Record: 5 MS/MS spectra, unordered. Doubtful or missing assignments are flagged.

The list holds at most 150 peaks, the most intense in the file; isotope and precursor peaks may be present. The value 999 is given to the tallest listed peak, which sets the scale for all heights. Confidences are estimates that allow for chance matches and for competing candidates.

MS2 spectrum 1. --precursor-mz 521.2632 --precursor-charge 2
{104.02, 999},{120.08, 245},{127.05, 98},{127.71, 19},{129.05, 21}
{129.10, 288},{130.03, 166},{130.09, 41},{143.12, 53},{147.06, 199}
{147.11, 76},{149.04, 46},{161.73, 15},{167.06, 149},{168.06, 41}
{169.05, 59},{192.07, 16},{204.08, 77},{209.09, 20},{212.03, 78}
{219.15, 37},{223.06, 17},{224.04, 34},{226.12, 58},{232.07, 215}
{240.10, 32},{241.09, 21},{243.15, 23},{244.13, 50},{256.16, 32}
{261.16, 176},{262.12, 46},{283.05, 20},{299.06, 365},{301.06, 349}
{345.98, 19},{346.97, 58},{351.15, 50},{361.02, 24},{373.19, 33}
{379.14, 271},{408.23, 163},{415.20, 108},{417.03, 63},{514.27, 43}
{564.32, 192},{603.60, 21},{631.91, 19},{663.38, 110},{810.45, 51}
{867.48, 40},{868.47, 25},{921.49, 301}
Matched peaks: 129.10 y1-H2O; 379.14 b3; 120.08 Imm-F; 232.07 b2; 147.06 a1; 564.32 y5; 261.16 y2; 408.23 y3; 663.38 y6; 204.08 a2; 147.11 y1; 810.45 y7; 244.13 y2-NH3; 351.15 a3; 130.09 y1-NH3; 867.48 y8; 256.16 VGV internal; 243.15 y2-H2O
Assignment: C[+71.0371]GFVGVFNK (confidence 90%)

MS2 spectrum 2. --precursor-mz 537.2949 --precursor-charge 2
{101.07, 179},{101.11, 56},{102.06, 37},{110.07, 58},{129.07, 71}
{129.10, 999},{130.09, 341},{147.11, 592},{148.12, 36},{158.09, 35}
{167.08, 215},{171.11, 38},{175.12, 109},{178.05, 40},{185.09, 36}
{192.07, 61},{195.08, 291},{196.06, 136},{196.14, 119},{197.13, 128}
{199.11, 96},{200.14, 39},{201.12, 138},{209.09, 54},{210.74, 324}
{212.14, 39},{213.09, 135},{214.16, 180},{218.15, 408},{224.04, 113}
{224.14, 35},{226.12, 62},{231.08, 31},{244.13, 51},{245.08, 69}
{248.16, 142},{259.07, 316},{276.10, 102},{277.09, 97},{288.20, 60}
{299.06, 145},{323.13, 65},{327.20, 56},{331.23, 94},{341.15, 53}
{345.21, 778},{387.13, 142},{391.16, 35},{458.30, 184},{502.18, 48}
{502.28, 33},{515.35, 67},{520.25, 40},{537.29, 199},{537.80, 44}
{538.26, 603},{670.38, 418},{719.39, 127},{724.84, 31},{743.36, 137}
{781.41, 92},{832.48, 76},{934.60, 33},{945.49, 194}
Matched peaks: 129.10 y1-H2O; 147.11 y1; 218.15 y2; 130.09 y1-NH3; 945.49 y9; 201.12 y2-NH3; 743.36 b7; 331.23 y3; 515.35 y5; 226.12 b2-H2O; 101.11 a1; 244.13 b2; 200.14 y2-H2O; 102.06 Imm-E; 148.12 y1 iso1
Assignment: KDEADALIAK (confidence 99%)
Precursor error: -1.1 ppm

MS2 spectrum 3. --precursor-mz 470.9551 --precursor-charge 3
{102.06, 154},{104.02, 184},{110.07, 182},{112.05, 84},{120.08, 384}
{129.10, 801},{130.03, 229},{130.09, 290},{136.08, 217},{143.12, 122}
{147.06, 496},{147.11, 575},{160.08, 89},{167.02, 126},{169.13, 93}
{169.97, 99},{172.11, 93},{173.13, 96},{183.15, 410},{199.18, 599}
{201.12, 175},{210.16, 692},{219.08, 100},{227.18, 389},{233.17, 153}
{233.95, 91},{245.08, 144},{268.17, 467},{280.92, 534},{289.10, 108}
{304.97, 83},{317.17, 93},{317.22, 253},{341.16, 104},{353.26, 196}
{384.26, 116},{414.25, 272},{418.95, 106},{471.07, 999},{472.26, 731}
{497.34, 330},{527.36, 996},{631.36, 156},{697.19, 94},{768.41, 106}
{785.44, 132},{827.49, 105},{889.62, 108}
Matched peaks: 527.36 y5; 129.10 y1-H2O; 210.16 b2-H2O; 147.11 y1; 268.17 PIG internal; 497.34 b5; 130.09 y1-NH3; 317.22 y3; 785.44 b7; 384.26 b4; 768.41 b7-NH3
Assignment: KVVGLC[+71.0371]NVPIGIK (confidence 90%)

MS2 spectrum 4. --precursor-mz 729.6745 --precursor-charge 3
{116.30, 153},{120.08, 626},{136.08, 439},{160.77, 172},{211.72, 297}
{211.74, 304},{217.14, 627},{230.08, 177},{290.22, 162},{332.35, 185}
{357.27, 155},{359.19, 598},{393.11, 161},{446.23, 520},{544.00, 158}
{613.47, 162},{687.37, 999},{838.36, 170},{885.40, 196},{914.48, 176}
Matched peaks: 687.37 y7; 217.14 a2; 120.08 Imm-F; 359.19 y3; 446.23 y4; 136.08 Imm-Y; 914.48 y9
Assignment: MLDVNNFEYM(+15.99)NIGLASPDK (confidence 40%); M(+15.99)LDVNNFEYMNIGLASPDK (confidence 20%)
The site of the modification is ambiguous.

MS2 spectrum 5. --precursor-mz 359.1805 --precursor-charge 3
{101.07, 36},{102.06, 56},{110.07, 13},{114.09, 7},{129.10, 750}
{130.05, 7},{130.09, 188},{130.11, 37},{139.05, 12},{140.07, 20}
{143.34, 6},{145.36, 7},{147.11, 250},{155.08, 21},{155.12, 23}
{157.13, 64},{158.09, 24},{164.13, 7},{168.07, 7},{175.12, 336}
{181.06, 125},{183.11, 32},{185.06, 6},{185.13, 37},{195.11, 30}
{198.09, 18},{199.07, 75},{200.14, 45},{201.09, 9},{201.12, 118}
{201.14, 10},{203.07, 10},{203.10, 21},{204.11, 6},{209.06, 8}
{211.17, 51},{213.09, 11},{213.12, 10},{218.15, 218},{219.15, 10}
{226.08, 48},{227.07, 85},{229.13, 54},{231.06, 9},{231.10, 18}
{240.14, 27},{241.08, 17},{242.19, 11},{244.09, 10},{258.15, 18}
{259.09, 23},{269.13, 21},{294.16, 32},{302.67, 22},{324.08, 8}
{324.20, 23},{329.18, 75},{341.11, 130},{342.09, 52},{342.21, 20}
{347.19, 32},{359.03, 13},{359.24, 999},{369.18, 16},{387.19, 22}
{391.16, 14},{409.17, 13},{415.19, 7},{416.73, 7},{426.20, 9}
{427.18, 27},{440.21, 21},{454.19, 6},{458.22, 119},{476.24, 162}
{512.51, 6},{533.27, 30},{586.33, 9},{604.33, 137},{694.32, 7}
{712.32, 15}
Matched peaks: 129.10 y1-H2O; 147.11 y1; 218.15 y2; 130.09 y1-NH3; 476.24 y4; 604.33 y5; 341.11 b3-H2O; 458.22 y4-H2O; 201.12 y2-NH3; 227.07 b2-NH3; 329.18 y3-H2O; 102.06 Imm-E; 342.09 b3-NH3; 226.08 b2-H2O; 200.14 y2-H2O; 130.11 y1-H2O iso1; 101.07 a1; 294.16 y5-NH3(2+); 347.19 y3; 240.14 KE-H2O internal; 259.09 EE internal; 387.19 KEE internal; 302.67 y5(2+); 231.10 EE-CO internal; 258.15 KE internal; 241.08 EE-H2O internal; 369.18 KEE-H2O internal; 712.32 b6-NH3; 242.19 IK internal; 203.07 DD-CO internal; 201.14 y2-H2O iso1; 219.15 y2 iso1; 244.09 b2; 231.06 DD internal; 201.09 EA internal; 416.73 y7(2+); 454.19 b4-H2O
Assignment: QDDIKEEAK (confidence 99%)
Precursor error: +0.3 ppm

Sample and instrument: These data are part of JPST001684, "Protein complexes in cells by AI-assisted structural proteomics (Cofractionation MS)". Sample source (organism): Bacillus subtilis subsp. subtilis str. 168. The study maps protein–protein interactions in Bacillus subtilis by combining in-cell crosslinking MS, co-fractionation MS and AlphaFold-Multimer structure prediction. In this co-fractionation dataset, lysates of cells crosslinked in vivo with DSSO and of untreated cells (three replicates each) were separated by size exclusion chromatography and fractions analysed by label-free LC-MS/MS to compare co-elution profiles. The proteins were cleaved with trypsin. Instrument = Q Exactive.